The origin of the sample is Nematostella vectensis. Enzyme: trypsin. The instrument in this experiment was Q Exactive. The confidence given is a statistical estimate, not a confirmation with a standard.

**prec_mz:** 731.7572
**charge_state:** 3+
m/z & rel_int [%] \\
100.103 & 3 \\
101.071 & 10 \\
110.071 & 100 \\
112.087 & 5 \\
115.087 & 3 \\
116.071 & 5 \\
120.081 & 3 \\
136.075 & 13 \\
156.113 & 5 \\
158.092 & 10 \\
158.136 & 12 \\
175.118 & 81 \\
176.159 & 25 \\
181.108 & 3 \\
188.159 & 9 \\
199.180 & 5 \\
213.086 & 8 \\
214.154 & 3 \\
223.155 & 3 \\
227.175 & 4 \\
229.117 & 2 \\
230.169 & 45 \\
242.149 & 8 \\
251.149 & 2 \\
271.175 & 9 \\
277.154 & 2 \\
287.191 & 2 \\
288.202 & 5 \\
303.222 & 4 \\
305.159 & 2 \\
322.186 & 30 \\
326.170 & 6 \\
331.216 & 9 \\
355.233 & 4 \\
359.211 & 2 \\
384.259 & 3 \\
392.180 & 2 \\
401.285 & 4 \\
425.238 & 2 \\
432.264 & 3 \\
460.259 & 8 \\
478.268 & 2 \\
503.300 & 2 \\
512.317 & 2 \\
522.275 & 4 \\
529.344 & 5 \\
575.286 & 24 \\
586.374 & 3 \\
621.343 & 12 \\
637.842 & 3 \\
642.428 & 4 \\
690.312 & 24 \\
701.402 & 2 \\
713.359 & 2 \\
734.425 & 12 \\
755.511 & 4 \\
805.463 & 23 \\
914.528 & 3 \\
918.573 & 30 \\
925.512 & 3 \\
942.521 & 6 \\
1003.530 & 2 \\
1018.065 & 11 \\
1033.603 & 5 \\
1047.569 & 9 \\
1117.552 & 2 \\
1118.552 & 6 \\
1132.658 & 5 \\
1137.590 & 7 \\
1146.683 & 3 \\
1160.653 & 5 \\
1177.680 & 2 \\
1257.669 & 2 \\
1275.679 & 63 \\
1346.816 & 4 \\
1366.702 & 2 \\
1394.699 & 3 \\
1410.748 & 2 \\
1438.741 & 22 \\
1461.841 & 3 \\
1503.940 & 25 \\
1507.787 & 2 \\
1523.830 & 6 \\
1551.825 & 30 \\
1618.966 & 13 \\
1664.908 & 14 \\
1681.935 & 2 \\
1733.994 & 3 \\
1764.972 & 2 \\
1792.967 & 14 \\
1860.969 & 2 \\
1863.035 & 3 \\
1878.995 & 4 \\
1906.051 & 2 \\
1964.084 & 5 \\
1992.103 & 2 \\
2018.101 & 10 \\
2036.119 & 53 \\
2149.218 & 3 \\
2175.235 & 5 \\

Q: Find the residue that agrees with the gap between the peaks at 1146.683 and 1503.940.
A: Here the gap is 357.257, a match for lysine (K) with a TMT 6/10/11-plex tag with its residue mass of 357.258.

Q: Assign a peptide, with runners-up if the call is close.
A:
1) [TMT6plex]-TEDDK[TMT6plex]LDYLIQLIR [99%]

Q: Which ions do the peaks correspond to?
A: 101.071: immonium Q; 112.087: immonium R-NH3; 136.075: immonium Y; 158.092: y1-NH3; 175.118: y1; 199.180: internal LI-CO; 214.154: internal IQ-CO; 227.175: internal LI; 229.117: internal LD; 230.169: tag ion; 242.149: internal IQ; 271.175: y2-NH3; 277.154: internal YL; 288.202: y2; 303.222: a1; 331.216: b1; 355.233: internal LIQ; 384.259: y3-NH3; 392.180: internal LDY; 401.285: y3; 432.264: a2; 460.259: b2; 512.317: y4-NH3; 529.344: y4; 575.286: b3; 586.374: internal DK[TMT6plex]L; 642.428: y5; 690.312: b4; 701.402: internal DDK[TMT6plex]L; 755.511: y6; 918.573: y7; 1033.603: y8; 1047.569: b5; 1132.658: a6; 1146.683: y9; 1160.653: b6; 1257.669: b7-H2O; 1275.679: b7; 1410.748: a8; 1438.741: b8; 1503.940: y10; 1523.830: a9; 1551.825: b9; 1618.966: y11; 1664.908: b10; 1733.994: y12; 1764.972: a11; 1792.967: b11; 1863.035: y13; 1906.051: b12

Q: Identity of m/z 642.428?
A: m/z 642.428: y5, the last 5 residues (IQLIR), charge 1+.

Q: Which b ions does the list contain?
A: b1, b2, b3, b4, b5, b6, b7, b8, b9, b10, b11 and b12.